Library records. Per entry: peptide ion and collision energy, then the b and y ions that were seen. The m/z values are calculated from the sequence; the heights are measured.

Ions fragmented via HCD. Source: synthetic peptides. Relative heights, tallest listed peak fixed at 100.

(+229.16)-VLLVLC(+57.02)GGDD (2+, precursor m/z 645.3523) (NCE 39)
134.045 7 y(1)
249.072 17 y(2)
306.093 2 y(3)
329.239 20 b(1)
363.115 4 y(4)
442.323 40 b(2)
523.145 6 y(5)
555.407 89 b(3)
636.229 2 y(6)
654.475 100 b(4)
767.559 34 b(5)
927.590 4 b(6)

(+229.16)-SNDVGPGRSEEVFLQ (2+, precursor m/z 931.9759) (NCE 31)
147.076 29 y(1)
260.160 17 y(2)
317.202 7 b(1)
407.229 4 y(3)
431.245 4 b(2)
506.772 9 b(8) 2+
546.272 80 b(3)
614.810 9 b(10) 2+
645.341 44 b(4)
679.331 32 b(11) 2+
702.362 9 b(5)
728.865 39 b(12) 2+
802.399 91 b(13) 2+
858.941 100 b(14) 2+
1218.611 28 y(11)
1317.680 35 y(12)
1456.723 6 b(12)

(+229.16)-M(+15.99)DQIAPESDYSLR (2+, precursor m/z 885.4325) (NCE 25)
175.119 21 y(1)
288.203 4 y(2)
375.235 5 y(3)
377.206 12 b(1)
492.233 43 b(2)
538.298 100 y(4)
620.291 14 b(3)
653.325 3 y(5)
733.375 27 b(4)
804.412 48 b(5)
869.400 2 y(7)
966.453 46 y(8)
1030.508 14 b(7)
1037.490 34 y(9)
1117.540 1 b(8)
1150.574 11 y(10)
1232.567 42 b(9)
1278.632 44 y(11)
1393.659 13 y(12)
1395.630 2 b(10)
1482.662 3 b(11)
1595.746 4 b(12)

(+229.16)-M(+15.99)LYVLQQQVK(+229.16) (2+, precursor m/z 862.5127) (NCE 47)
376.276 100 y(1)
377.206 45 b(1)
430.264 3 y(5) 2+
475.344 40 y(2)
490.290 18 b(2)
603.403 19 y(3)
653.353 15 b(3)
731.461 13 y(4)
752.421 8 b(4)
859.520 6 y(5)
972.604 5 y(6)

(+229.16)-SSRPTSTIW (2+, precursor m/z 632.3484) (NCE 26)
205.097 20 y(1)
317.202 3 b(1)
318.181 7 y(2)
379.722 3 b(5) 2+
423.238 5 b(6) 2+
473.761 26 b(7) 2+
530.303 100 b(8) 2+
560.335 12 b(3)
704.361 5 y(6)
845.468 1 b(6)
860.462 1 y(7)
946.516 7 b(7)
947.495 7 y(8)
1059.600 16 b(8)

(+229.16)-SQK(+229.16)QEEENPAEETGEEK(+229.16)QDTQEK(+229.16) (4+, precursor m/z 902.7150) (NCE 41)
317.202 13 b(1)
376.276 36 y(1)
401.763 10 b(3) 2+
445.261 11 b(2)
465.792 12 b(4) 2+
505.318 18 y(2)
530.314 35 b(5) 2+
594.835 49 b(6) 2+
633.377 13 y(3)
659.356 51 b(7) 2+
667.888 15 y(7) 2+
716.378 100 b(8) 2+
732.409 10 y(8) 2+
734.425 48 y(4)
764.904 16 b(9) 2+
796.930 4 y(9) 2+
800.423 15 b(10) 2+
802.519 7 b(3)
825.441 13 y(10) 2+
849.452 18 y(5)
864.944 10 b(11) 2+
875.965 15 y(11) 2+
920.469 1 b(18) 3+
929.465 4 b(12) 2+
930.577 6 b(4)
940.486 11 y(12) 2+
977.510 15 y(6)
979.989 2 b(13) 2+
1005.007 11 y(13) 2+
1040.526 7 y(14) 2+
1059.620 8 b(5)
1073.021 1 b(15) 2+
1089.052 17 y(15) 2+
1137.542 3 b(16) 2+
1188.662 8 b(6)
1317.705 8 b(7)
1334.768 5 y(7)
1431.748 17 b(8)

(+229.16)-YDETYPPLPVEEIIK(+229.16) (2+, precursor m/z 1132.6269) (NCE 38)
376.276 90 y(1)
393.234 25 b(1)
489.360 52 y(2)
508.260 85 b(2)
528.829 4 y(7) 2+
602.444 28 y(3)
637.303 62 b(3)
682.424 33 y(10) 2+
731.486 20 y(4)
738.351 100 b(4)
860.529 15 y(5)
901.414 83 b(5)
959.597 3 y(6)
998.467 13 b(6)
1056.650 48 y(7)
1095.520 1 b(7)
1169.734 5 y(8)
1208.604 12 b(8)
1266.787 12 y(9)
1363.840 40 y(10)
1526.903 2 y(11)

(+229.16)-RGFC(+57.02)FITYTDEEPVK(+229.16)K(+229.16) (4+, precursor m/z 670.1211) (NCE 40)
193.639 2 b(1) 2+
222.150 4 b(2) 2+
295.684 5 b(3) 2+
310.556 1 y(4) 3+
367.270 11 y(2) 2+
375.700 44 b(4) 2+
376.276 43 y(1)
386.271 11 b(1)
416.805 5 y(3) 2+
443.293 3 b(2)
449.234 54 b(5) 2+
465.331 100 y(4) 2+
505.776 32 b(6) 2+
529.852 20 y(5) 2+
556.300 34 b(7) 2+
590.361 8 b(3)
594.374 35 y(6) 2+
637.831 9 b(8) 2+
643.364 4 y(12) 3+
651.887 22 y(7) 2+
688.355 4 b(9) 2+
702.411 36 y(8) 2+
733.534 10 y(2)
745.869 30 b(10) 2+
750.392 9 b(4)
783.943 17 y(9) 2+
810.390 7 b(11) 2+
832.602 3 y(3)
834.466 16 y(10) 2+
874.911 4 b(12) 2+
891.008 2 y(11) 2+
897.460 25 b(5)
929.655 20 y(4)
964.543 1 y(12) 2+
1010.544 8 b(6)
1058.697 2 y(5)
1111.592 8 b(7)
1187.740 1 y(6)
1274.655 2 b(8)
1302.767 2 y(7)
1403.815 1 y(8)
1490.730 4 b(10)
1619.773 1 b(11)

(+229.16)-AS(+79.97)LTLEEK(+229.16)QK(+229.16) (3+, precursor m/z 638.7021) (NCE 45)
301.207 88 b(1)
376.276 100 y(1)
431.300 18 y(3) 2+
495.821 19 y(4) 2+
504.334 54 y(2)
560.342 10 y(5) 2+
667.408 15 y(7) 2+
723.950 6 y(8) 2+
990.635 8 y(4)
1119.677 15 y(5)

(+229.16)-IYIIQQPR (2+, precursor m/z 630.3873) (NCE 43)
175.119 40 y(1)
272.172 42 y(2)
343.254 63 b(1)
400.230 6 y(3)
506.318 87 b(2)
528.289 11 y(4)
619.402 100 b(3)
641.373 12 y(5)
732.486 57 b(4)
754.457 12 y(6)
860.544 18 b(5)
917.520 51 y(7)

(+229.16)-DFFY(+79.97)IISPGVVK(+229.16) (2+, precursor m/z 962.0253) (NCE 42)
345.197 100 b(1)
376.276 73 y(1)
475.344 36 y(2)
492.266 57 b(2)
574.413 4 y(3)
631.434 9 y(4)
639.334 66 b(3)
728.487 50 y(5)
815.519 22 y(6)
882.364 59 b(4)
928.603 6 y(7)
995.448 19 b(5)
1108.532 5 b(6)